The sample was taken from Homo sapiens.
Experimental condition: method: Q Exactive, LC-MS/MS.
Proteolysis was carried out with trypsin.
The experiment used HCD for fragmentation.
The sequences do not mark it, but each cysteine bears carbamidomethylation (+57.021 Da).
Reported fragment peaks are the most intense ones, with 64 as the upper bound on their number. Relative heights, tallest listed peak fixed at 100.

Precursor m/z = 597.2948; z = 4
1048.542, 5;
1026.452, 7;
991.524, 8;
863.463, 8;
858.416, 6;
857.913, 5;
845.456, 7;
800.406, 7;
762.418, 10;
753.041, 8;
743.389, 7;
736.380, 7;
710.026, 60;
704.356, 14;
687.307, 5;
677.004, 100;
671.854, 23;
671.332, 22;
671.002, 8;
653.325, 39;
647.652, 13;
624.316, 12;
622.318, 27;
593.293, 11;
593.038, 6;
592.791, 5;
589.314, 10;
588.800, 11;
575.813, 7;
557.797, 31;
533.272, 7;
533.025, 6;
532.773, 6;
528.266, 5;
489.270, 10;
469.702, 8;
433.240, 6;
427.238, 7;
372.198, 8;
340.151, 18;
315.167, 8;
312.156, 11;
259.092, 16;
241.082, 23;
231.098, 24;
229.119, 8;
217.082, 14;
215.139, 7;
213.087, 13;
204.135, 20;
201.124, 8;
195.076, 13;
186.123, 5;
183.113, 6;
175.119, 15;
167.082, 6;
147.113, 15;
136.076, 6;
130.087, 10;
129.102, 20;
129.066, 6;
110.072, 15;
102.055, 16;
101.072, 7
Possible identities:
- EEVASRDQEVEHVRQQYQR (99%)
Formula: C98H156N34O36
Mass error: +3.3 ppm
Intensity explained: 63%
Bonds covered: 13 of 18
Protein match: Cingulin (CGN, Q9P2M7)
Species: Homo sapiens
Neutral mass: 2385.150 Da
Residues whose order the peaks leave open: V13-Q18
Ion assignments:
101.072	immonium Q
102.055	a1+
110.072	immonium H
136.076	immonium Y
175.119	y1+
201.124	int EV-CO
229.119	int EV
231.098	a2+
241.082	b2-H2O+
259.092	b2+
340.151	b3-H2O+
372.198	y8+++
489.270	y7++
532.773	y17++++
533.025	y17++++ iso1
533.272	y17++++ iso2
557.797	y8++
592.791	precursor-H2O++++
593.038	precursor-NH3++++
593.293	precursor-NH3++++ iso1
622.318	y9++
624.316	y14+++
653.325	y15+++
671.854	y10++
677.004	y16+++
710.026	y17+++
736.380	y11++
753.041	y18+++
800.406	y12++
857.913	y13++
858.416	y13++ iso1
1026.452	b9-H2O+